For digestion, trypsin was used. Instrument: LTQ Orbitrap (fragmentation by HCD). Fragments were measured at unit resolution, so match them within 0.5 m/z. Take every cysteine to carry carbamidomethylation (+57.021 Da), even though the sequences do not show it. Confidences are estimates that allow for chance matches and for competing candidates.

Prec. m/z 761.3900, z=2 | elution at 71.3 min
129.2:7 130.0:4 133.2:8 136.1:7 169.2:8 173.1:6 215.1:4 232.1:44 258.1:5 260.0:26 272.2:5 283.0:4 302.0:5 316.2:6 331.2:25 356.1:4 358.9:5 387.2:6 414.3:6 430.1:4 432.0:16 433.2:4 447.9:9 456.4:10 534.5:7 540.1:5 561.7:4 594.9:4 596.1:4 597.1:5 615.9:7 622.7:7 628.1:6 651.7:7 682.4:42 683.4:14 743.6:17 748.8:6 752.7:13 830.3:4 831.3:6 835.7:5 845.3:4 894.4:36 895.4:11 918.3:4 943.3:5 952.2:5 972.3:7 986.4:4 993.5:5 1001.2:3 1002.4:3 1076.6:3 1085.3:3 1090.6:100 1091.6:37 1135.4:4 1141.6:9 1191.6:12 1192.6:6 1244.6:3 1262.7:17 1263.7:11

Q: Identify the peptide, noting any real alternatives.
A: CVATPVPDPEALPR
Probability: 0.99

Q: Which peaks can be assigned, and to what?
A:
* 272.2 = y2
* 456.4 = y4
* 682.4 = y6
* 894.4 = y8
* 447.9 = y8++
* 993.5 = y9
* 1090.6 = y10
* 1191.6 = y11
* 1262.7 = y12
* 260.0 = b2
* 331.2 = b3
* 432.0 = b4
* 628.1 = b6
* 1244.6 = y12-H2O
* 414.3 = b4-H2O
* 232.1 = a2
* 433.2 = b4 iso1
* 683.4 = y6 iso1
* 895.4 = y8 iso1
* 1091.6 = y10 iso1
* 1192.6 = y11 iso1
* 1263.7 = y12 iso1